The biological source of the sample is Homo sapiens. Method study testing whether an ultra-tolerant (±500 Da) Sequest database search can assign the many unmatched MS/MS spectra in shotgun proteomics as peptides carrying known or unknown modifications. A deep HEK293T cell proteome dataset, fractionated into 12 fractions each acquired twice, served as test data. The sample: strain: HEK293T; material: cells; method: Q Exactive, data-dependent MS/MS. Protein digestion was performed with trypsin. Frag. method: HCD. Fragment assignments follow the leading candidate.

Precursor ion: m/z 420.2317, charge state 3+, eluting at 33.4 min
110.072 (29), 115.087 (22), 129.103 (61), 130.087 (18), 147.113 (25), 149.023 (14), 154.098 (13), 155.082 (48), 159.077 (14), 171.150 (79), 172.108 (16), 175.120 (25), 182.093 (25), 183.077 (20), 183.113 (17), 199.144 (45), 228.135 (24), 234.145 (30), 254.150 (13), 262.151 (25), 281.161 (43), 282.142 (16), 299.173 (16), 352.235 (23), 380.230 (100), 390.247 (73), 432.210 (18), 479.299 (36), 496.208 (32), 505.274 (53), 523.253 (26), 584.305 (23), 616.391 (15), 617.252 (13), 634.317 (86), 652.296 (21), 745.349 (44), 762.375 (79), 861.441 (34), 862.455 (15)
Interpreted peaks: [(129.103, "y1-H2O"), (130.087, "y1-NH3"), (147.113, "y1"), (171.150, "VV-CO internal"), (172.108, "a2"), (182.093, "b2-H2O"), (183.077, "b2-NH3"), (199.144, "VV internal"), (228.135, "VQ internal"), (281.161, "b3-H2O"), (282.142, "b3-NH3"), (299.173, "b3"), (380.230, "b4-H2O"), (390.247, "y3"), (479.299, "b5-H2O"), (505.274, "y4"), (634.317, "y5"), (745.349, "y6-NH3"), (762.375, "y6"), (861.441, "y7")]
Shortlist:
- QAVVVQEDSRK (99%)
Modifications: none
Molecular formula: C52H91N17O19
Backbone bonds with an ion: 7 of 10
Protein: AF4/FMR2 family member 1 (AFF1, P51825)
Protein positions: 726-736
Species: Homo sapiens
Measured neutral mass: 1257.673 Da